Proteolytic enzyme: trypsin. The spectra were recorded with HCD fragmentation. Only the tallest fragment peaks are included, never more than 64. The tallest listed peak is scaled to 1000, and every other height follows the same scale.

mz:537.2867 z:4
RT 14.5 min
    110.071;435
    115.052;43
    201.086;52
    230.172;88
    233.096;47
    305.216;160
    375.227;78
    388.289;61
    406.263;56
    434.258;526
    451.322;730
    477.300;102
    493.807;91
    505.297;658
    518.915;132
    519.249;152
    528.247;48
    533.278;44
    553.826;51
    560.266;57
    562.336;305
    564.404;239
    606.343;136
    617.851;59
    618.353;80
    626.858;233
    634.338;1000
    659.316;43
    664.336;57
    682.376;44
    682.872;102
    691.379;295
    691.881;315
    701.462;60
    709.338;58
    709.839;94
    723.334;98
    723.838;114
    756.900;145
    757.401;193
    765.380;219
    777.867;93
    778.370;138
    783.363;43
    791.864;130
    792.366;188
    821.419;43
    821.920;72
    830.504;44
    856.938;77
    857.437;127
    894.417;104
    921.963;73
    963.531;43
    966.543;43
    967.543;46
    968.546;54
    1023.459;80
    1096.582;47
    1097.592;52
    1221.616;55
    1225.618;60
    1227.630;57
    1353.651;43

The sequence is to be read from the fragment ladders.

The precursor sits at m/z 537.2867 with charge 4+, so the neutral mass is 2145.118 Da.

y series, C-terminal residue first, counted from water plus a proton (19.018):
y1 451.322: +432.304 = K(+304.21)
y2 564.404: +113.082 = L/I
y3 701.462: +137.058 = H
y4 830.504: +129.042 = E
Gap between the last y ion and the whole peptide (MH+): 1315.62 = an unresolved gap

Take a proton (1.007) as the start and read the b series from the N-terminus:
b1 434.258: +433.251 = E with the terminal +304.21
b2 505.297: +71.039 = A
b3 634.338: +129.041 = E
b4 765.380: +131.042 = M
b5 894.417: +129.037 = E
b6 1023.459: +129.042 = E

Between the cleavages of b 1023.459 and y 830.504, by the precursor mass: 293.17 = tentatively H + R, order unknown

These steps get as far as [+304.2071]-EAEMEE<293.17>EHLK[+304.2071], leaving the gaps open. Mass does not tell L from I, so L stands for either.

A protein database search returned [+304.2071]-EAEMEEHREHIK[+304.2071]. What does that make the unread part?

293.17 Da is HR, whose residues add up to 293.160.
Peptide mass: 2145.113 Da (calculated).

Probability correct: 99%
Explained peaks: immonium H = 110.07, AE internal = 201.09, intact tag = 305.22, y6^3 = 375.23, a1 = 406.26, b1 = 434.26, y1 = 451.32, a2 = 477.30, y5^2 = 493.81, b2 = 505.30, b10^3 = 528.25, y6-17^2 = 553.83, HREH internal = 560.27, y6^2 = 562.34, y2 = 564.40, a3 = 606.34, y7-18^2 = 617.85, y7-17^2 = 618.35, y7^2 = 626.86, b3 = 634.34, y8-18^2 = 682.38, y8-17^2 = 682.87, y8^2 = 691.38, y8^2 13C = 691.88, y3 = 701.46, b9^2 = 723.33, b9^2 13C = 723.84, y9^2 = 756.90, y9^2 13C = 757.40, b4 = 765.38, b10^2 = 791.86, b10^2 13C = 792.37, y10^2 = 821.42, y10^2 13C = 821.92, y4 = 830.50, y11^2 = 856.94, y11^2 13C = 857.44, b5 = 894.42, b6 = 1023.46